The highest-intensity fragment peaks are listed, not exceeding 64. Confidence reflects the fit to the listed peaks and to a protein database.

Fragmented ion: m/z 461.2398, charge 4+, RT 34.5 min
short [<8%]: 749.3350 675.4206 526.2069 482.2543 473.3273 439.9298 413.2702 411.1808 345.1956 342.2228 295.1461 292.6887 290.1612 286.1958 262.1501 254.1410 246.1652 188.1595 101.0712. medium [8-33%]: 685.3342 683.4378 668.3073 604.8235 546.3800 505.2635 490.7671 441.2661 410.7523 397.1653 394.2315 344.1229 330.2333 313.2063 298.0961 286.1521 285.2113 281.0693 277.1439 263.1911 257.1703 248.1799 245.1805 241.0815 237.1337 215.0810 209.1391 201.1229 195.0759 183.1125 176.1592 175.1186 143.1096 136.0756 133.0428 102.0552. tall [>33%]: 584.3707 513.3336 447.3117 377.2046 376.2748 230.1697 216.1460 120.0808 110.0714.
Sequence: [+229.1629]-M[+15.9949]QEDLC[+57.0215]HVAHK[+229.1629], probability 99%
Modified residues: a TMT 6/10/11-plex tag on the N-terminus, oxidation on M1, carbamidomethylation on C6 and a TMT 6/10/11-plex tag on K11 | Precursor error: -1.6 ppm | Residues the ladder does not order: none
Assignments:
* 101.0712 = Q immonium
* 102.0552 = E immonium
* 110.0714 = H immonium
* 133.0428 = C(cam) immonium
* 230.1697 = cleaved tag
* 257.1703 = y2++
* 292.6887 = y3++
* 342.2228 = y4++
* 376.2748 = y1
* 377.2046 = b1
* 397.1653 = int(C[+57.0215]HV)
* 410.7523 = y5++
* 411.1808 = int(LC[+57.0215]H)
* 441.2661 = b2-CH4SO
* 482.2543 = y6-NH3++
* 490.7671 = y6++
* 505.2635 = b2
* 513.3336 = y2
* 526.2069 = int(DLC[+57.0215]H)
* 584.3707 = y3
* 604.8235 = y8++
* 683.4378 = y4
* 685.3342 = b4-CH4SO
* 749.3350 = b4

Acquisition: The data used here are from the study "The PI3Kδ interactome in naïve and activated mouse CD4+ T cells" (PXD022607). Sample origin: Mus musculus. Experimental condition: material: CD4+ T cell blasts; extract: streptavidin affinity purification; mixed: p110δ-AviTag vs control pull-down, unstimulated vs TCR-stimulated. The enzyme used for digestion was trypsin. MS/MS on Q Exactive Plus, fragmentation by HCD.